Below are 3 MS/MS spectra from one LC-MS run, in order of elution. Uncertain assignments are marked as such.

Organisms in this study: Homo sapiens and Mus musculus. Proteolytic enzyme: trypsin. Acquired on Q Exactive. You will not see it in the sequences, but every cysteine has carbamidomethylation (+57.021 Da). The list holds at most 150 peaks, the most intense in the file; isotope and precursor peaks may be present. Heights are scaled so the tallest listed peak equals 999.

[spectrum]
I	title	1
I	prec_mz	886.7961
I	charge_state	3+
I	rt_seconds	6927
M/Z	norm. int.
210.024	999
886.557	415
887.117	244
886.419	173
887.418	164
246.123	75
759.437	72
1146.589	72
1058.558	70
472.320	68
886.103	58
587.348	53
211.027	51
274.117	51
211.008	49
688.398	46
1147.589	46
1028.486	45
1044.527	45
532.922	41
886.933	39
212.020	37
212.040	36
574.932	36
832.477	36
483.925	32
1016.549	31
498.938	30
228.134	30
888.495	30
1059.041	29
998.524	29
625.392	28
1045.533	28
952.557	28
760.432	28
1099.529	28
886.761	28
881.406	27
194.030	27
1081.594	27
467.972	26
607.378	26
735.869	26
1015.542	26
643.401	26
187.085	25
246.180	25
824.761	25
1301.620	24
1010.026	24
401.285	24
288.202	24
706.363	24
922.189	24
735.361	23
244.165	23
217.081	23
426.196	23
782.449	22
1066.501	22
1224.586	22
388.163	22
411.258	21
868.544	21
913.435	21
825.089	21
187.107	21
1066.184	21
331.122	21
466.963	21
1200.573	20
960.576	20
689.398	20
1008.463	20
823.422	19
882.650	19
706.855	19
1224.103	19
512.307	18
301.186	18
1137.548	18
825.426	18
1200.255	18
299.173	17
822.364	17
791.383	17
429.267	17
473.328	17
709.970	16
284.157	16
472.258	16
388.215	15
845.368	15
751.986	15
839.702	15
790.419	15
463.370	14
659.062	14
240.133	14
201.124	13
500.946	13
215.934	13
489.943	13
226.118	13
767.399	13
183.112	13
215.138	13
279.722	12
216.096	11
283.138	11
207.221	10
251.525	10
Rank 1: INAQKNLGIESQDVMQQATN(+0.98)AILR at M+2 55%
Precursor neutral mass: 2657.366 Da (M+2 peak)
Annotated peaks:
- y7, 759.437
- y10, 1146.589
- y4, 472.320
- y5, 587.348
- y6, 688.398
- y10 13C, 1147.589
- y9 13C, 1016.549
- b2, 228.134
- y9-NH3, 998.524
- b9, 952.557
- b10, 1081.594
- y13-H2O++, 735.869
- y9, 1015.542
- y3, 401.285
- y2, 288.202
- b13++, 706.363
- b7, 782.449
- y6 13C, 689.398
- b3, 299.173
- y4 13C, 473.328

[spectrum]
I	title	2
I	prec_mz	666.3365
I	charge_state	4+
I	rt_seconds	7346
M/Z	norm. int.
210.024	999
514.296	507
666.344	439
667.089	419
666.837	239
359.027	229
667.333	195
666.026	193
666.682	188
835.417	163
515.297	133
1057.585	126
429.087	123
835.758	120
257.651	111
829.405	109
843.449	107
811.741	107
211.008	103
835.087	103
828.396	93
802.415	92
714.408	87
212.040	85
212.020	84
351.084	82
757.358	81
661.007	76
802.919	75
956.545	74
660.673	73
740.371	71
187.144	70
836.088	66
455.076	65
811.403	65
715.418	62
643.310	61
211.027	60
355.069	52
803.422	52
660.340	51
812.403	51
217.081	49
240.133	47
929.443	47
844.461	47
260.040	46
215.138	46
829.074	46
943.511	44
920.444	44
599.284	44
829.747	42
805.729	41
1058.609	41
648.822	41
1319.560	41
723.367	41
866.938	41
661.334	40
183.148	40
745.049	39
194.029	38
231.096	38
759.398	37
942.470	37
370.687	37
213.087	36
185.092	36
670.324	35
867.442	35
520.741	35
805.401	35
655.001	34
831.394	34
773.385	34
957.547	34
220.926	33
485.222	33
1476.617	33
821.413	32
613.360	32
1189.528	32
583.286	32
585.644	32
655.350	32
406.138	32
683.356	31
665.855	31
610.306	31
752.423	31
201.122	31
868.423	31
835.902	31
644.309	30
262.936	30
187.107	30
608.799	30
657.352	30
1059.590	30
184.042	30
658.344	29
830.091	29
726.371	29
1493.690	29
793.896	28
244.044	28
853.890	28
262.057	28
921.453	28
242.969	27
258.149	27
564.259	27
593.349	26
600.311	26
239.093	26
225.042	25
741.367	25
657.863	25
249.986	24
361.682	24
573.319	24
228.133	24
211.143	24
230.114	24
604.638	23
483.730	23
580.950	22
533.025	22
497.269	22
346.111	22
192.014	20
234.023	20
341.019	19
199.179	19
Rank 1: SAAGNRAEATESAMEKTLETVPLER at M+1 99%
Calculated monoisotopic mass: 2660.3076 Da
Protein match: Heterogeneous nuclear ribonucleoproteins A2/B1 (Hnrnpa2b1, A0ABA7IW04)
Precursor neutral mass: 2661.317 Da (M+1 peak)
Annotated peaks:
- y4, 514.296
- y23+++ 13C, 835.417
- y4 13C, 515.297
- y9, 1057.585
- y23+++ 13C2, 835.758
- y4++, 257.651
- b9 13C, 829.405
- y7, 843.449
- y22+++ 13C, 811.741
- y23+++, 835.087
- b9, 828.396
- y14++, 802.415
- y6, 714.408
- b8, 757.358
- y14++ 13C, 802.919
- y8, 956.545
- y23+++ 13C3, 836.088
- y22+++, 811.403
- y6 13C, 715.418
- y14++ 13C2, 803.422
- b10, 929.443
- y15++, 866.938
- y15++ 13C, 867.442
- b11-H2O++, 520.741
- y8 13C, 957.547
- b15, 1476.617
- y5, 613.360
- b7-H2O, 610.306
- y14-NH3++, 793.896
- b12-H2O++, 564.259
- y10++, 593.349
- y11++, 657.863
- b3, 230.114
- y4-NH3, 497.269

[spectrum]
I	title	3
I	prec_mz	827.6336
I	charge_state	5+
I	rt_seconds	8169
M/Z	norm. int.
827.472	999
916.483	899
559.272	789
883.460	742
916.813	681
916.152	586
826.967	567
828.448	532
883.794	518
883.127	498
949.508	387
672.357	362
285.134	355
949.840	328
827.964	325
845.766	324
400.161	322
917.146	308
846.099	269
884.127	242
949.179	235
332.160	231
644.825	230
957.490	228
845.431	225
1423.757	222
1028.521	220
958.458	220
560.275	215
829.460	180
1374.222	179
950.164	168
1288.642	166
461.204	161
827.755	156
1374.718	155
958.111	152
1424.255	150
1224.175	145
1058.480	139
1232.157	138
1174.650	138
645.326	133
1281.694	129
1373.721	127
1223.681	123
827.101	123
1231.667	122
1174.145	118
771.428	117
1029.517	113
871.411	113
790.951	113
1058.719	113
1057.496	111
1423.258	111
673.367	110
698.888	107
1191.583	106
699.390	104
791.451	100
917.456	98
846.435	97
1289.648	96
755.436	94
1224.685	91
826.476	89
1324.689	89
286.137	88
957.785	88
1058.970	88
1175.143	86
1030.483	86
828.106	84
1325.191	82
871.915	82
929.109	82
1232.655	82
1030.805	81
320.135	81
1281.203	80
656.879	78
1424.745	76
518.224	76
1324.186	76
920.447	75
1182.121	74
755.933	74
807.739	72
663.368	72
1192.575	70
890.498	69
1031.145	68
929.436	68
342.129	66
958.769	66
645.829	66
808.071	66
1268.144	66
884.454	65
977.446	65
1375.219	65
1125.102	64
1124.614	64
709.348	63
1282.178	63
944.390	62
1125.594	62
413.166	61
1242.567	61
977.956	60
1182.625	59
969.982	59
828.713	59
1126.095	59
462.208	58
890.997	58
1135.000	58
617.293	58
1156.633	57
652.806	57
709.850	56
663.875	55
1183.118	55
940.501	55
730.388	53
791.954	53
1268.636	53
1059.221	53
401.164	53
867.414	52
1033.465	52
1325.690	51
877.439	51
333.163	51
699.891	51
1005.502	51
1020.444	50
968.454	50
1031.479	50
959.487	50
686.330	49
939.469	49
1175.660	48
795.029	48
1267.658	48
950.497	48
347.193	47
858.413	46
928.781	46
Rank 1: FHDPDSAVVAQHLTNTVFVDRALIVVPYAEGVIPDEAK at M+1 90%
Calculated monoisotopic mass: 4132.1269 Da
Protein match: Serine/arginine-rich splicing factor 11 (SRSF11, Q05519)
Precursor neutral mass: 4133.132 Da (M+1 peak)
Annotated peaks:
- b25+++ 13C, 916.483
- y5, 559.272
- b24+++ 13C, 883.460
- b25+++ 13C2, 916.813
- b25+++, 916.152
- b24+++ 13C2, 883.794
- b24+++, 883.127
- b26+++ 13C, 949.508
- y6, 672.357
- b2, 285.134
- b26+++ 13C2, 949.840
- b23+++ 13C, 845.766
- b3, 400.161
- b25+++ 13C3, 917.146
- b23+++ 13C2, 846.099
- b24+++ 13C3, 884.127
- b26+++, 949.179
- PYA internal, 332.160
- y12++, 644.825
- y9, 957.490
- b23+++, 845.431
- b26++ 13C, 1423.757
- y10, 1028.521
- y5 13C, 560.275
- b25++ 13C, 1374.222
- y12, 1288.642
- PYAE internal, 461.204
- b25++ 13C2, 1374.718
- b26++ 13C2, 1424.255
- y12++ 13C, 645.326
- b25++, 1373.721
- y7, 771.428
- y10 13C, 1029.517
- b26++, 1423.258
- y6 13C, 673.367
- y11, 1191.583
- b23+++ 13C3, 846.435
- y12 13C, 1289.648
- b24++ 13C, 1324.689
- EGV internal, 286.137
- b24++ 13C2, 1325.191
- b26++ 13C3, 1424.745
- PYAEG internal, 518.224
- b24++, 1324.186
- b22+++, 807.739
- PDE internal, 342.129
- y12++ 13C2, 645.829
- b22+++ 13C, 808.071
- b25++ 13C3, 1375.219
- b13++, 709.348
- PDEA internal, 413.166
- PYAE internal 13C, 462.208
- PYAEGV internal, 617.293
- b12++, 652.806
- b13++ 13C, 709.850
- b3 13C, 401.164
- b16++, 867.414
- b24++ 13C3, 1325.690
- PYA internal 13C, 333.163
- b9, 968.454
- y9-H2O, 939.469
- b23++, 1267.658
- y3, 347.193
- b16-H2O++, 858.413